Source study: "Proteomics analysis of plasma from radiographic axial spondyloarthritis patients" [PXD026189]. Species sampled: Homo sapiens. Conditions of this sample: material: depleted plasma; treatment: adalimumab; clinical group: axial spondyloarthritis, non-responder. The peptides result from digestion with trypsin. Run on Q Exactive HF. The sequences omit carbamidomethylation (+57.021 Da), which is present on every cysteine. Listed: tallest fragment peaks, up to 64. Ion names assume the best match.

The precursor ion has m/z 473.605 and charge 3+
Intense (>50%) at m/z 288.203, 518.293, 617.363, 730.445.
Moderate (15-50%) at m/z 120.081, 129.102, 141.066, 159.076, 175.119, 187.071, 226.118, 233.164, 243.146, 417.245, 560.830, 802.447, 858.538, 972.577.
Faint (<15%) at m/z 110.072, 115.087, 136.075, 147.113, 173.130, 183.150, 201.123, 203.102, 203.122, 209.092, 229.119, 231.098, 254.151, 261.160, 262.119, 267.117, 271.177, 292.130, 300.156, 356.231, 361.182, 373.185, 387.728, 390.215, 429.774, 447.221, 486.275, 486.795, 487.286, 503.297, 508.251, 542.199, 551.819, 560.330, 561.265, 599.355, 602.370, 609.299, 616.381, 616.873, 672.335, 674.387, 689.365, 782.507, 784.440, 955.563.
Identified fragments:
| m/z | ion |
|---|---|
| 175.12 | y1 +R |
| 288.20 | y2 +L |
| 417.25 | y3 +E |
| 518.29 | y4 +T |
| 617.36 | y5 +V |
| 730.45 | y6 +L |
| 858.54 | y7 +K |
| 429.77 | y7^2+ |
| 972.58 | y8 +N |
| 486.80 | y8^2+ |
| 560.33 | y9^2+ +F |
| 616.87 | y10^2+ +L |
| 674.39 | y11^2+ +N(deam) |
| 187.07 | b2 +AN(deam) |
| 300.16 | b3 +L |
| 447.22 | b4 +F |
| 561.27 | b5 +N |
| 689.37 | b6 +K |
| 802.45 | b7 +L |
| 271.18 | y2-17 |
| 599.36 | y5-18 |
| 955.56 | y8-17 |
| 551.82 | y9-17^2+ |
| 672.34 | b6-17 |
| 784.44 | b7-18 |
| 159.08 | a2 |
| 173.13 | int(VT-28) |
| 201.12 | int(VT) |
| 203.10 | int(TE-28) |
| 229.12 | int(N(deam)L) |
| 231.10 | int(TE) |
| 233.16 | int(LF-28) |
| 243.15 | int(NK) |
| 261.16 | int(LF) |
| 262.12 | int(FN) |
| 356.23 | int(NKL) |
| 390.22 | int(FNK) |
| 503.30 | int(LFNK) |
| 120.08 | imm. F |
| 560.83 | y9^2+ M+1 |
Call: AN(deam)LFNKLVTELR [almost certain]
Modifications: deamidation on N2; Calculated monoisotopic mass: 1417.7929 Da; Share of listed intensity explained: 78%; Bond coverage: 11 of 11; Protein: Apolipoprotein B-100 (APOB, P04114); Measured neutral mass: 1417.793 Da